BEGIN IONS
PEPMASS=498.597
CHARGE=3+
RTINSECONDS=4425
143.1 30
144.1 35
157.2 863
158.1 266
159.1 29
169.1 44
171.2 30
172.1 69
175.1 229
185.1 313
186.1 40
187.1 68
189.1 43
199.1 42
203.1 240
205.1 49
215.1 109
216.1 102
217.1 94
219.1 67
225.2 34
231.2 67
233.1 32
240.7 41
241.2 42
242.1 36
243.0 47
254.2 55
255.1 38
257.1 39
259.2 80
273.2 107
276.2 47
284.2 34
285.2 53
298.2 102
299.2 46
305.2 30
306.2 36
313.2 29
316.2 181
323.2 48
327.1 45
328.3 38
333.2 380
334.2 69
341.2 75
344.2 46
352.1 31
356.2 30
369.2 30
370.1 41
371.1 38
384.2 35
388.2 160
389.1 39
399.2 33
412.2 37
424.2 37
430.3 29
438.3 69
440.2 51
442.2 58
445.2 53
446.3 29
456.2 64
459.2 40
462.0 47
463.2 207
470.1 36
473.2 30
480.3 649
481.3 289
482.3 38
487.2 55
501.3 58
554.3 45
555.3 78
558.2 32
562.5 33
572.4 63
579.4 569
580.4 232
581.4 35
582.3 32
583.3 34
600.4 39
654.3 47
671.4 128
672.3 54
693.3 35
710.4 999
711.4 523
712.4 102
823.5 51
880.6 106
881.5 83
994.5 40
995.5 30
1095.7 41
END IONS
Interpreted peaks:
157.2	a2 or y1-H2O
175.1	y1
185.1	b2
259.2	y2-NH3
276.2	y2
284.2	b3
316.2	y3-NH3
333.2	y3
399.2	b4
463.2	y4-NH3
480.3	y4
579.4	y5
580.4	y5 13C
671.4	b7
672.3	b7 13C
693.3	y6-NH3
710.4	y6
711.4	y6 13C
823.5	y7
880.6	y8
994.5	y9
995.5	y9 13C
1095.7	y10
Ranking: {"AIVDTNGIMVFGTR": "secure, 99%"}
Elemental formula: C65H108N18O20S | Bonds covered: 12 of 13 | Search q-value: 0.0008 | Observed mass: 1492.769 Da

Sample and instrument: Proteins were digested with trypsin. Fragmentation was done with HCD. Low-resolution MS/MS; allow 0.5 m/z on fragment masses.